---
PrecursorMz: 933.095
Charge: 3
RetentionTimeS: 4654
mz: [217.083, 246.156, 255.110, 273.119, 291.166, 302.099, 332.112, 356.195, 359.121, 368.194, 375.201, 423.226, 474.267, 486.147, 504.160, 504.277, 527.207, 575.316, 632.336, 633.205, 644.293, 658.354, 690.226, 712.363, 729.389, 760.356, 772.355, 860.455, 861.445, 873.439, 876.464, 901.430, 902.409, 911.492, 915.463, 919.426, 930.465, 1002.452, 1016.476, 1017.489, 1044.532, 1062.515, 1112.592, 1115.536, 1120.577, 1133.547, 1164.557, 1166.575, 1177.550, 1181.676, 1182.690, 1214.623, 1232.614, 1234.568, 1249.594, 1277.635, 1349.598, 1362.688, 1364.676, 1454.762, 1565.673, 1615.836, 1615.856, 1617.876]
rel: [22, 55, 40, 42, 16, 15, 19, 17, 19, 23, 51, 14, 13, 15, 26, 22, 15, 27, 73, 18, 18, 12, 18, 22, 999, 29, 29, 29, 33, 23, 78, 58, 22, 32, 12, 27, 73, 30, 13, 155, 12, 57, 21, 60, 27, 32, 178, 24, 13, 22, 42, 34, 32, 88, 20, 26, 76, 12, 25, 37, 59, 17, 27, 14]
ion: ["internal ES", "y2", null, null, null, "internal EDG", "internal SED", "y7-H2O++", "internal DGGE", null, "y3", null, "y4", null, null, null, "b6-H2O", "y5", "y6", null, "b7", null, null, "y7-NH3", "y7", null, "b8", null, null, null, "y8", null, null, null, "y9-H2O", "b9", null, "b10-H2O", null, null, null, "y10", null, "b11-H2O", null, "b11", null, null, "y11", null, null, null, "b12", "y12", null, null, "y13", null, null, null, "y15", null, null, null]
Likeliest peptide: VDGGESVQFTLVSEDGDEGFPGTVEAR, 99%
PTMs: none | Formula: C119H181N31O47 | Calculated monoisotopic mass: 2796.2726 Da | Matched intensity: 61% | Cleavages seen: 16 of 26 | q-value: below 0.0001

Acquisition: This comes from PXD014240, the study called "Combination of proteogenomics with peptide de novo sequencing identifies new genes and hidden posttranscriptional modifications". The sample derives from Sordaria macrospora. Experimental condition: strain: R19027 (wild type); genotype: wild type; genome: PRJNA391581; material: mycelium; time: 7 days; medium: BMM liquid medium; method: trypsin digestion, pH 8. Protease for the digest: trypsin.